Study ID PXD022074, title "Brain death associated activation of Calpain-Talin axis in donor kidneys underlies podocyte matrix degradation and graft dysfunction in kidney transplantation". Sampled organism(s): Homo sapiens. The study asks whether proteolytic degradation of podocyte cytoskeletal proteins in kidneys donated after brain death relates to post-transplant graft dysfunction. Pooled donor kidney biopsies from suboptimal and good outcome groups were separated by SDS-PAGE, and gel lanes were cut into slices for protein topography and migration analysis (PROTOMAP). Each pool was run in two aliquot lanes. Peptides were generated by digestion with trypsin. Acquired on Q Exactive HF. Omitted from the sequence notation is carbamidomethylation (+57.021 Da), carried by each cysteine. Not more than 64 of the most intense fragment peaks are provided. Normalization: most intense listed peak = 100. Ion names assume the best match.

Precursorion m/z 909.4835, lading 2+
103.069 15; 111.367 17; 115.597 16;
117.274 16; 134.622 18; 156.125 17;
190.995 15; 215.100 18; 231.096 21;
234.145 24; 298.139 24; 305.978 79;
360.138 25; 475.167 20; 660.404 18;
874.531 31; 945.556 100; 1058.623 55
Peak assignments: 215.10 (b(2)), 231.10 (int TE), 234.15 (y(2)), 298.14 (b(3)-H2O), 360.14 (int TEE), 475.17 (int DTEE), 660.40 (y(6)), 874.53 (y(8)), 945.56 (y(9))
Suggested sequence: VDTEEWIATIEALLSK (0.90)
Modifications: none | Chemical formula: C82H132N18O28 | Calculated mass: 1816.9458 Da | Error: +3.6 ppm | Share of listed intensity explained: 53% | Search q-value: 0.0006 | From protein: Ubiquitin carboxyl-terminal hydrolase 24 (USP24, Q9UPU5) | Location: 2186-2201 | Taxon: Homo sapiens | Precursor neutral mass: 1816.952 Da